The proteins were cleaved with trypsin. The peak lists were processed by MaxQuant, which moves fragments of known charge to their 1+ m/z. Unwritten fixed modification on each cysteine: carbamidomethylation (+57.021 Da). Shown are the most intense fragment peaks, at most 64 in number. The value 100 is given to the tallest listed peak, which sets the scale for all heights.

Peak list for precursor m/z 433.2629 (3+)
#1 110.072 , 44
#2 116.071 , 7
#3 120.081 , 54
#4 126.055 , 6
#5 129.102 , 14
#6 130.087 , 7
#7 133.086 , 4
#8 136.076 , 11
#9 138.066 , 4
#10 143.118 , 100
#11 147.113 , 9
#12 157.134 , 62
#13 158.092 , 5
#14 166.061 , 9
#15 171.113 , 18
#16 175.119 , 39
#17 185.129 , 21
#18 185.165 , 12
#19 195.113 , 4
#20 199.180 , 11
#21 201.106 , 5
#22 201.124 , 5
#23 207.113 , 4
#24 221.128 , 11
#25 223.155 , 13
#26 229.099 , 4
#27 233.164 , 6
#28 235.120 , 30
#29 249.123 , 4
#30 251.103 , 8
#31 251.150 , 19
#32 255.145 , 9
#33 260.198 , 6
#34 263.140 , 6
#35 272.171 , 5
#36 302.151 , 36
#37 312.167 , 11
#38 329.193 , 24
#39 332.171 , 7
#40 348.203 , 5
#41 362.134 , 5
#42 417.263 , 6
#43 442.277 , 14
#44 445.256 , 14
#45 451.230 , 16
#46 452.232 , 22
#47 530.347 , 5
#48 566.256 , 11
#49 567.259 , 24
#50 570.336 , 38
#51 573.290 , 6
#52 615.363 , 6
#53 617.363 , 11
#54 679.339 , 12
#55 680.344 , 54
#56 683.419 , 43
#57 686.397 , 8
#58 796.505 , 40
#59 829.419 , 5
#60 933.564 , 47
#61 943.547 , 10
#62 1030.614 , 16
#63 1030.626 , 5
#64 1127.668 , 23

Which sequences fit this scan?
GLPPHLLGALGPR [99%]

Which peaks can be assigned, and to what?
- y1, 175.12
- y2, 272.17
- y3, 329.19
- y4, 442.28
- y6, 570.34
- y7, 683.42
- y8, 796.51
- y9, 933.56
- y10, 1030.61
- y11, 1127.67
- b2, 171.11
- b6, 615.36
- y1-NH3, 158.09
- y2-NH3, 255.15
- y3-NH3, 312.17
- a2, 143.12
- internal-AL-CO, 157.13
- internal-AL, 185.13
- internal-PP, 195.11
- internal-HL-CO, 223.16
- internal-PH, 235.12
- internal-HL, 251.15
- internal-PPH, 332.17
- internal-PHL, 348.20
- internal-LPPH, 445.26
- Imm-H, 110.07